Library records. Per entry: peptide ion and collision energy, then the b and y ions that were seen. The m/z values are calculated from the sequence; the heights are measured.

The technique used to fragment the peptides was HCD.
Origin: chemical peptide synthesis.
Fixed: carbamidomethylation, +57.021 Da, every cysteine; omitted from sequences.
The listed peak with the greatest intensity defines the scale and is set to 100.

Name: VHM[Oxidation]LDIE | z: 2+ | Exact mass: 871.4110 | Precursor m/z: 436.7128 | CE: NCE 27
|mz|int|assignment|
|-----|-----|-----|
|612.281|100|b5|
|148.060|88|y1|
|725.365|37|b6|
|306.644|23|b5²⁺|
|384.170|14|b3|
|237.135|13|b2|
|497.254|12|b4|
|261.145|9|y2|
$$$$

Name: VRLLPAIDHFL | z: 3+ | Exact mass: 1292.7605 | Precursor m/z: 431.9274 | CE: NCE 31
|mz|int|assignment|
|-----|-----|-----|
|482.345|100|b4|
|369.261|32|b3|
|650.435|27|b6|
|531.256|19|y4|
|644.340|17|y5|
|715.377|17|y6|
|256.177|15|b2|
|416.229|14|y3|
|406.719|13|y7²⁺|
|290.202|12|b5²⁺|
|812.430|9|y7|
|279.170|5|y2|
|241.676|3|b4²⁺|
|878.546|3|b8|
|132.102|2|y1|
|322.674|2|y5²⁺|
|325.721|1|b6²⁺|
|508.306|1|b9²⁺|
$$$$

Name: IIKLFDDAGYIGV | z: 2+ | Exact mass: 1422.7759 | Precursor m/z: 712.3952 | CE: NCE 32
|mz|int|assignment|
|-----|-----|-----|
|175.108|100|y2|
|1136.599|59|b10|
|973.535|58|b9|
|288.192|45|y3|
|118.086|27|y1|
|227.175|18|b2|
|468.354|17|b4|
|355.270|8|b3|
|615.423|7|b5|
|1197.615|7|y11|
|487.271|6|b9²⁺|
|730.450|6|b6|
|845.477|6|b7|
|916.514|6|b8|
|1249.683|6|b11|
|458.761|3|b8²⁺|
|423.242|2|b7²⁺|
|451.255|2|y4|
|568.803|2|b10²⁺|
|1306.704|2|b12|
$$$$

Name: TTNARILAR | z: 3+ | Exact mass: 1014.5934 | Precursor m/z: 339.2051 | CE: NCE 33
|mz|int|assignment|
|-----|-----|-----|
|457.780|100|y8²⁺|
|407.256|89|y7²⁺|
|175.119|77|y1|
|472.324|49|y4|
|359.240|39|y3|
|350.235|26|y6²⁺|
|246.156|25|y2|
|203.103|6|b2|
|314.716|6|y5²⁺|
$$$$

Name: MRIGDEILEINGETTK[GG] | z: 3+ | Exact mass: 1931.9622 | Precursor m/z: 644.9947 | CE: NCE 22
|mz|int|assignment|
|-----|-----|-----|
|815.408|100|b7|
|763.358|68|y6|
|1057.535|66|b9|
|1005.485|54|y8|
|529.271|47|b9²⁺|
|876.442|47|y7|
|261.156|42|y1|
|649.315|41|y5|
|702.324|36|b6|
|928.492|35|b8|
|585.813|24|b10²⁺|
|1118.569|24|y9|
|362.203|23|y2|
|408.208|22|b7²⁺|
|438.725|19|y7²⁺|
|464.750|18|b8²⁺|
|671.345|12|b12²⁺|
|616.330|11|y10²⁺|
|642.834|11|b11²⁺|
|463.251|10|y3|
|836.914|10|b15²⁺|
|786.390|8|b14²⁺|
|288.149|6|b2|
|503.246|5|y8²⁺|
$$$$

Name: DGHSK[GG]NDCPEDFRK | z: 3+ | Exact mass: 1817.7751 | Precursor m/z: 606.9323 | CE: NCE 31
|mz|int|assignment|
|-----|-----|-----|
|791.405|100|y6|
|396.206|62|y6²⁺|
|450.282|30|y3|
|476.221|27|y7²⁺|
|565.309|21|y4|
|434.681|20|b7²⁺|
|694.352|19|y5|
|755.341|19|y11²⁺|
|868.354|18|b7|
|310.115|17|b3|
|514.696|14|b8²⁺|
|1028.385|13|b8|
|951.435|8|y7|
|397.147|7|b4|
|753.327|7|b6|
|639.284|6|b5|
|377.167|4|b6²⁺|
|685.257|4|b11²⁺|
|711.825|4|y10²⁺|
|533.735|3|y8²⁺|
|590.756|3|y9²⁺|
|1066.462|3|y8|
|147.113|2|y1|
|303.214|2|y2|
|320.146|2|b5²⁺|
|627.744|2|b10²⁺|
|836.842|2|b13²⁺|
|1180.505|2|y9|
|283.158|1|y4²⁺|
|823.871|1|y12²⁺|
$$$$